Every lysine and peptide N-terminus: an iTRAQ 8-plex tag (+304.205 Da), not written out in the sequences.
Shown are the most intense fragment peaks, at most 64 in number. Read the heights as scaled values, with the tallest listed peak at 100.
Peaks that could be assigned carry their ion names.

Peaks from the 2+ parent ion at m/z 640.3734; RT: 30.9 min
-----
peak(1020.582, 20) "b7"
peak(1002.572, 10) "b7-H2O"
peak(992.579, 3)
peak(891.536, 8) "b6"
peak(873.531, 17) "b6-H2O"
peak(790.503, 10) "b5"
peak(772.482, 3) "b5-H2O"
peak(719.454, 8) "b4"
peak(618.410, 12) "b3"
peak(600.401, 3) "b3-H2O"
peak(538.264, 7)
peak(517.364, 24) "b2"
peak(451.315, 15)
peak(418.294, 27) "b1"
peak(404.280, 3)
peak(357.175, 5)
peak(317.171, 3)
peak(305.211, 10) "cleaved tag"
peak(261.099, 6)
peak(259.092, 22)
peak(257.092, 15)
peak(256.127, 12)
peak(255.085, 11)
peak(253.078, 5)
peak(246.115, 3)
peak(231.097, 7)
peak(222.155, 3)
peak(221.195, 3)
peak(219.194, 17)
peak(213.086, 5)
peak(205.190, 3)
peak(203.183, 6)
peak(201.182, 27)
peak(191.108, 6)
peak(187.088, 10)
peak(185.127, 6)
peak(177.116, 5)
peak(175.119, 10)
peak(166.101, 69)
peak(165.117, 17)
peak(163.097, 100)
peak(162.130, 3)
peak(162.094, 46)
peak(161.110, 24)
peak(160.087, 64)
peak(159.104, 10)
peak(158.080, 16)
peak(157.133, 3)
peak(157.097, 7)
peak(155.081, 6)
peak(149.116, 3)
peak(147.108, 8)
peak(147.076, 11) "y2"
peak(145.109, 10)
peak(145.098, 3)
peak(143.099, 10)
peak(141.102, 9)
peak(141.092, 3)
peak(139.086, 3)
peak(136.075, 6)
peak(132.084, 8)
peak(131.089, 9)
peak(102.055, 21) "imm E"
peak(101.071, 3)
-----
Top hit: LVTTATEIAG (99%)
Molecular formula: C49[13C]7H98N13[15N]O19; Calculated monoisotopic mass: 1278.7338 Da; Precursor mass error: -1.2 ppm; Matched intensity: 22%; Bonds covered: 8 of 9; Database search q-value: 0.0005; Taxon: Acanthochromis polyacanthus; Observed mass: 1278.732 Da; Stretches of unproven order: A9-G10

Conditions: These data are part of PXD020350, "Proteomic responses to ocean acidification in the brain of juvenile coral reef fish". The sample comes from Acanthochromis polyacanthus. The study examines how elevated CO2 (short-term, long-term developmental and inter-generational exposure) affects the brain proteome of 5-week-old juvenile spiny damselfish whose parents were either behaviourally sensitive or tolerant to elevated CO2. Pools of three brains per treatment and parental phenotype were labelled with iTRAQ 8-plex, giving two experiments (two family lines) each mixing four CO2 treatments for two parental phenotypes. The protease here was trypsin. Spectrometer: Q Exactive HF.